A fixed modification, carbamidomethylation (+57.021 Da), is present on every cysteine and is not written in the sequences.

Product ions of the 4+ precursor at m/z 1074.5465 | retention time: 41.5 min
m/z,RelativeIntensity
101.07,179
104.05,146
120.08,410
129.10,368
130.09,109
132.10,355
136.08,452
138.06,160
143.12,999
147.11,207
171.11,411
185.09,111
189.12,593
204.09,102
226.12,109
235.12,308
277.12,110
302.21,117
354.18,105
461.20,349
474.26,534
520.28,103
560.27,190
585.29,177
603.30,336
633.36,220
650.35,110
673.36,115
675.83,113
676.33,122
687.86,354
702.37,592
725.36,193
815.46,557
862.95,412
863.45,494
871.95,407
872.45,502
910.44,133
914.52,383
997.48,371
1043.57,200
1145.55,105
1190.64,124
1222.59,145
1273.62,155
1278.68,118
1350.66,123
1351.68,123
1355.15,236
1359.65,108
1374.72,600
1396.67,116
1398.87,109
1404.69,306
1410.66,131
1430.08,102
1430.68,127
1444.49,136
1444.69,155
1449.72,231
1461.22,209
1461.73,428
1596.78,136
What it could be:
* IRAYYENSPQQVFSTEFEVKEYVLPSFEVIVEPTEK [0.99]
PTMs: none
Elemental formula: C199H296N44O62
Error: +4.8 ppm
Explained intensity: 59%
Labelled peaks: 101.07 = immonium Q, 120.08 = immonium F, 129.10 = y1-H2O+, 130.09 = y1-NH3+, 136.08 = immonium Y, 147.11 = y1+, 185.09 = int(SP), 226.12 = int(PQ), 277.12 = int(EF), 354.18 = int(PQQ), 461.20 = int(PSFE), 474.26 = y4+, 520.28 = int(VKEY), 560.27 = int(PSFEV), 585.29 = y5-H2O+, 603.30 = y5+, 673.36 = int(PSFEVI), 675.83 = b11++, 676.33 = b11++ M+1, 687.86 = y12++, 702.37 = y6+, 725.36 = b12++, 815.46 = y7+, 910.44 = b7+, 914.52 = y8+, 997.48 = b8+, 1043.57 = y9+, 1190.64 = y10+, 1222.59 = b10+, 1273.62 = b21++, 1350.66 = b11+, 1355.15 = b22++, 1374.72 = y12+, 1404.69 = b23++, 1449.72 = b12+, 1461.22 = b24++, 1461.73 = b24++ M+1, 1596.78 = b13+

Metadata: The sample comes from Homo sapiens. The sample: material: blood plasma; clinical group: obesity; extract: undepleted plasma digest. Peptides were produced with trypsin as the protease. Fragmentation = HCD.